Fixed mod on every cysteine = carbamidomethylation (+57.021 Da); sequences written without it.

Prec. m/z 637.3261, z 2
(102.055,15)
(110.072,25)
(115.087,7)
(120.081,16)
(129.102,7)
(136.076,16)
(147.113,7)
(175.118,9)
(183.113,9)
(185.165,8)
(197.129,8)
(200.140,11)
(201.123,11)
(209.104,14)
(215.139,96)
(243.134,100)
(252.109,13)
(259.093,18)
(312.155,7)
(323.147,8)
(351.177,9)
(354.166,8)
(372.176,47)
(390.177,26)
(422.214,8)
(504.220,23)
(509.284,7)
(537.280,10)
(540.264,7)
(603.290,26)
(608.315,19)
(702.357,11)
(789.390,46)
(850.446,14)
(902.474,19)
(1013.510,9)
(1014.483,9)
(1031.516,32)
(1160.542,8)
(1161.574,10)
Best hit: IEELSVVNHAY
Confidence: very high
Other contenders: none found
Mods: none | Monoisotopic mass: 1272.6350 Da | Precursor error: +2.1 ppm | Protein match: Aldehyde oxidase (AOX1, Q06278) | Species: Homo sapiens
Annotation:
(102.055,15) immonium E
(110.072,25) immonium H
(115.087,7) ?
(120.081,16) ?
(129.102,7) ?
(136.076,16) immonium Y
(147.113,7) ?
(175.118,9) ?
(183.113,9) internal LS-H2O
(185.165,8) ?
(197.129,8) ?
(200.140,11) ?
(201.123,11) internal LS
(209.104,14) internal HA
(215.139,96) a2
(243.134,100) b2
(252.109,13) internal NH
(259.093,18) internal EE
(312.155,7) ?
(323.147,8) internal NHA
(351.177,9) internal VNH
(354.166,8) b3-H2O
(372.176,47) b3
(390.177,26) y3
(422.214,8) internal VNHA
(504.220,23) y4
(509.284,7) ?
(537.280,10) ?
(540.264,7) ?
(603.290,26) y5
(608.315,19) ?
(702.357,11) y6
(789.390,46) y7
(850.446,14) ?
(902.474,19) y8
(1013.510,9) y9-H2O
(1014.483,9) y9-NH3
(1031.516,32) y9
(1160.542,8) ?
(1161.574,10) ?

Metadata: organism=Homo sapiens. Conditions of this sample: method: Q Exactive, LC-MS/MS. The spectra were recorded with HCD fragmentation.